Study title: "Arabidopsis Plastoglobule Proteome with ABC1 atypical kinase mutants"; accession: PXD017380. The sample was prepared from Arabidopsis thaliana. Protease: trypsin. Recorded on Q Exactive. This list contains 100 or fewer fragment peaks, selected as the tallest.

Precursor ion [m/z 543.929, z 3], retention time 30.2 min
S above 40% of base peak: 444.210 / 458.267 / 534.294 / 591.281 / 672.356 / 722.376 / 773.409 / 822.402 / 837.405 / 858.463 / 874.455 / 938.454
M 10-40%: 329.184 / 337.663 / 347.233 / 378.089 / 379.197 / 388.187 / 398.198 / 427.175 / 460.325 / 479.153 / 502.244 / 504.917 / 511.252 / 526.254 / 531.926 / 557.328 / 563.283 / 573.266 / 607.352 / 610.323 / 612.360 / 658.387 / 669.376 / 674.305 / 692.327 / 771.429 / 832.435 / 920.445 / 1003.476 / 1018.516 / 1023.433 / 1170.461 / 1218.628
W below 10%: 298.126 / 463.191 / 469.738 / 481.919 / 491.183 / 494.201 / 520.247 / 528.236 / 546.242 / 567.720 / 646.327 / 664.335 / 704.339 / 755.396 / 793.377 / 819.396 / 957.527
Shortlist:
1. KEADFTTDDM(ox)ILSK (99%)
Modifications: oxidation on M10 | Molecular formula: C69H112N16O27S | Monoisotopic mass: 1628.7604 Da | Explained intensity: 46% | Bonds covered: 9 of 13 | Residues the ladder does not order: K1-A3, L12-K14
Peak assignments: 329.18 is b3; 337.66 is b6-H2O++; 347.23 is y3; 388.19 is b7-H2O++; 444.21 is b4; 469.74 is y8++; 491.18 is int DDM(ox)I; 511.25 is y9-H2O++; 520.25 is y9++; 563.28 is a5; 573.27 is b5-H2O; 591.28 is b5; 607.35 is y5; 664.34 is a6; 692.33 is b6; 722.38 is y6; 773.41 is y7-CH4SO; 793.38 is b7; 819.40 is y7-H2O; 837.41 is y7; 874.46 is y8-CH4SO; 920.45 is y8-H2O; 938.45 is y8; 1023.43 is b9; 1170.46 is b10
Looks chimeric with: STPQSIWYGPDRPK/3 at m/z 544.61, with 669.38 is y6; 832.44 is y7; 1018.52 is y8; 1218.63 is y10